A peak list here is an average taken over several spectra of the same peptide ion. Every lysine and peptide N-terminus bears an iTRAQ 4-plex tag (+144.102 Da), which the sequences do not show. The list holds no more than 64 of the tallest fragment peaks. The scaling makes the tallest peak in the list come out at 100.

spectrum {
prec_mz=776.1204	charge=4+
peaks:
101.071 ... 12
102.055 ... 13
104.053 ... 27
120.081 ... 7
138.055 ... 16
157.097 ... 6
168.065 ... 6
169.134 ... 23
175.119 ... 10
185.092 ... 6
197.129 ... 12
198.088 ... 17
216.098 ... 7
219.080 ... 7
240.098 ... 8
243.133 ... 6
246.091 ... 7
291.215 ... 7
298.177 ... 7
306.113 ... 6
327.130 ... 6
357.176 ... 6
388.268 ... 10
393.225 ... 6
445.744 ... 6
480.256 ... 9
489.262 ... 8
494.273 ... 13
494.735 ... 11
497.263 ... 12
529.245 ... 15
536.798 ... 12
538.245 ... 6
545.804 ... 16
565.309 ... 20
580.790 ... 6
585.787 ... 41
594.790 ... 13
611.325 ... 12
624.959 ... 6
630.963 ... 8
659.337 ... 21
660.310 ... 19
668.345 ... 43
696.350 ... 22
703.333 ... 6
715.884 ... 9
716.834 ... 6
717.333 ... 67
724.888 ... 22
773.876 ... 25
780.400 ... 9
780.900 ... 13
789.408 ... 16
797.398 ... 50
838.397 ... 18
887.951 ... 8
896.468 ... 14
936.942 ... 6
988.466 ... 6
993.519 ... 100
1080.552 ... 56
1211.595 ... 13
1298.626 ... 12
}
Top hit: S[+79.9663]KSSTESLMNLEQSMSPVTMATFAR [0.30] or SKSS[+79.9663]TESLMNLEQSMSPVTMATFAR [0.30] or SKS[+79.9663]STESLMNLEQSMSPVTMATFAR [0.30] or SKSST[+79.9663]ESLMNLEQSMSPVTMATFAR [0.05]
From protein: Filamin A-interacting protein 1-like (Filip1l, Q6P6L0)
Protein positions: 957-981
Protein's organism: Mus musculus
Marked peaks under the best match: 101.071 immonium Q, 102.055 immonium E, 104.053 immonium M, 120.081 immonium F, 157.097 internal SP-CO, 169.134 internal PV-CO, 175.119 y1, 185.092 internal SP, 197.129 internal PV, 198.088 internal QS-H2O, 216.098 internal QS, 219.080 internal SM, 243.133 internal LE, 246.091 internal MN, 298.177 internal PVT, 306.113 internal SMS, 357.176 internal NLE, 393.225 y3, 445.744 b6-H3PO4^2, 489.262 b7-H3PO4^2, 494.273 y4, 494.735 b6^2, 497.263 y9^2, 529.245 b7-H2O^2, 538.245 b7^2, 545.804 b8-H3PO4^2, 565.309 y5, 585.787 b8-H2O^2, 594.790 b8^2, 611.325 b9-H3PO4^2, 660.310 b9^2, 668.345 b10-H3PO4^2, 696.350 y6, 717.333 b10^2, 724.888 b11-H3PO4^2, 773.876 b11^2, 789.408 b12-H3PO4^2, 797.398 y7, 838.397 b12^2, 896.468 y8, 936.942 b14-H2O^2, 988.466 b6, 993.519 y9, 1080.552 y10, 1211.595 y11, 1298.626 y12

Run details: Organism(s): Mus musculus. Fragmentation was done with HCD.